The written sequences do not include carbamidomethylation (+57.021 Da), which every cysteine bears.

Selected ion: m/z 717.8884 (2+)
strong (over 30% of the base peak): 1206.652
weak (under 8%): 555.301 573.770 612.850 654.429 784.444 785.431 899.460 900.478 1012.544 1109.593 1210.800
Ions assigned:
ion	m/z
y7	899.460
y8	1012.544
y9	1109.593
y9^2	555.301
y10	1206.652
Putative peptide: DIPPLDYALVYR
Match probability: 90%
Mods: none
Theoretical neutral mass: 1433.7555 Da
Matched intensity: 91%
Source protein: tRNA-dihydrouridine(20/20a) synthase (dusA, A0A0H3C7X0)
Location: 186-197
Taxon: Caulobacter vibrioides
Measured neutral mass: 1433.762 Da
Stretches of unproven order: D1-I2, D6-R12

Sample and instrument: The material is from Caulobacter vibrioides NA1000. Sample conditions: strain: NA1000; medium: PYE. The sample was digested using trypsin. The mass spectrometer used for acquisition was timsTOF Pro.